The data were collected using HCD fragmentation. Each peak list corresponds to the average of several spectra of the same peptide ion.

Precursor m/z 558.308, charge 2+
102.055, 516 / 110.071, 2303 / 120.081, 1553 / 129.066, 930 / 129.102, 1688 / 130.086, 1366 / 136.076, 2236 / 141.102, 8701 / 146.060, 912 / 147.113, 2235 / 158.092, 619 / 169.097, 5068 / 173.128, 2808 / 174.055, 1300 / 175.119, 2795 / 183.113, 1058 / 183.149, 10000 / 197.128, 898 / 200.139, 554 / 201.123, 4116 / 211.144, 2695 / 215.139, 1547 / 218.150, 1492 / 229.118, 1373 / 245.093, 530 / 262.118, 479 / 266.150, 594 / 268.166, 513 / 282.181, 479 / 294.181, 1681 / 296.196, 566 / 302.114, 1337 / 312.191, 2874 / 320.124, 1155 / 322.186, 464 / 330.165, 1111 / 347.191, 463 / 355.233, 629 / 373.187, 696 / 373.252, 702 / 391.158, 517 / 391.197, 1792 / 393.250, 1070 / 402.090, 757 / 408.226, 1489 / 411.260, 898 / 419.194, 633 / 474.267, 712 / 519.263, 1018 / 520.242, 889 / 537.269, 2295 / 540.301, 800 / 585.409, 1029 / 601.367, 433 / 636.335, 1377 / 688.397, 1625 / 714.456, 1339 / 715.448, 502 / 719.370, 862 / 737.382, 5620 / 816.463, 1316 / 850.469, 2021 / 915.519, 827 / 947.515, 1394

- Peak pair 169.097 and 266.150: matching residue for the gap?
  Gap: 97.053 | Match: proline (P) | Residue mass: 97.053

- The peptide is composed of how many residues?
  Number of residues: 10.

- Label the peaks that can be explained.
  147.113: y1 +K
218.150: y2 +A
408.226: y3 +W(kyn)
537.269: y4 +E
636.335: y5 +V
737.382: y6 +T
850.469: y7 +I
947.515: y8 +P
474.267: y8++
169.097: b2 +PA
266.150: b3 +P
129.102: y1-H2O
130.086: y1-NH3
200.139: y2-H2O
201.123: y2-NH3
391.197: y3-NH3
519.263: y4-H2O
520.242: y4-NH3
719.370: y6-H2O
141.102: a2
183.149: internal PI-CO
197.128: internal IT-H2O
211.144: internal PI
215.139: internal IT
229.118: internal VE
262.118: internal W(kyn)A
282.181: internal API
294.181: internal PIT-H2O
302.114: internal EW(kyn)-H2O
312.191: internal PIT
320.124: internal EW(kyn)
330.165: internal TVE
391.158: internal EW(kyn)A
411.260: internal PITV
419.194: internal VEW(kyn)
540.301: internal PITVE
102.055: imm E

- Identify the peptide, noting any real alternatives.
  PAPITVEW(kyn)AK
Reliability: secure, 99%